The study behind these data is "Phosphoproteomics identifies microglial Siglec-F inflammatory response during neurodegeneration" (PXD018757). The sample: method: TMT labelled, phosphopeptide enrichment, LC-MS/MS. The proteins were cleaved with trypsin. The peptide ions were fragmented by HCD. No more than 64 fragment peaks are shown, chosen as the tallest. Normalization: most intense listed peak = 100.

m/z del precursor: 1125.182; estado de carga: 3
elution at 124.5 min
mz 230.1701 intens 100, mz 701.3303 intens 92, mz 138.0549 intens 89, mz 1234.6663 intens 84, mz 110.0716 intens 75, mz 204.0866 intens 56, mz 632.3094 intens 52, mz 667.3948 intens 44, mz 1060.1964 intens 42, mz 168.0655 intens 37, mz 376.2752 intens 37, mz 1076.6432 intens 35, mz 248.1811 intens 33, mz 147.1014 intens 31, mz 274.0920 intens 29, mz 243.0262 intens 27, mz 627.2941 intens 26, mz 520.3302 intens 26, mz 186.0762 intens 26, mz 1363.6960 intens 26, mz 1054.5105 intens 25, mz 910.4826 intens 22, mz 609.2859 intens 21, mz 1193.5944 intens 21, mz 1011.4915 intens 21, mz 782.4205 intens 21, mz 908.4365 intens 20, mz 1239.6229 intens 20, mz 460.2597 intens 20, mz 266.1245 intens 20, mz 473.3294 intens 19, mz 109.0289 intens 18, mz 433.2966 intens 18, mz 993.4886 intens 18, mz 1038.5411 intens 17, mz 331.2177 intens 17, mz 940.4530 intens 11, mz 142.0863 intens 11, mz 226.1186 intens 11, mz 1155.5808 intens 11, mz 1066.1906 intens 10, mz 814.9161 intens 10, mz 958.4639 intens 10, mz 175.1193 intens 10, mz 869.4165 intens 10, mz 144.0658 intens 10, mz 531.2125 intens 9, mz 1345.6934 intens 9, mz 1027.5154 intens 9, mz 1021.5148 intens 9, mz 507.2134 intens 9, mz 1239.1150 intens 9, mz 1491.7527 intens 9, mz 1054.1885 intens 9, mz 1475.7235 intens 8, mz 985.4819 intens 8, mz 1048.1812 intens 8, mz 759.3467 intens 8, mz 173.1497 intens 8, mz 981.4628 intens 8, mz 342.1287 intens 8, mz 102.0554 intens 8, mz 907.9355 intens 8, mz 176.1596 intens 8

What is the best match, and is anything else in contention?
[+229.1629]-TEGDS[+79.9663]PAAALS[+79.9663]PQMHQEPVQQDFSGK[+229.1629] 0.99

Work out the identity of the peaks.
230.1701 whole tag; 701.3303 b5-98; 1234.6663 y9; 110.0716 imm(H); 632.3094 b4; 667.3948 y4; 376.2752 y1; 520.3302 y3; 1363.6960 y10; 910.4826 y6; 1011.4915 b9-98; 782.4205 y5; 1239.6229 y21-98^2+ isotope; 460.2597 b2; 266.1245 internal HQ; 433.2966 y2; 1038.5411 y7; 331.2177 b1; 940.4530 b8-98; 226.1186 internal PQ; 814.9161 y12^2+; 869.4165 b7-98; 1345.6934 y10-18; 1021.5148 y7-17; 1239.1150 y21-98^2+; 1491.7527 y11; 102.0554 imm(E)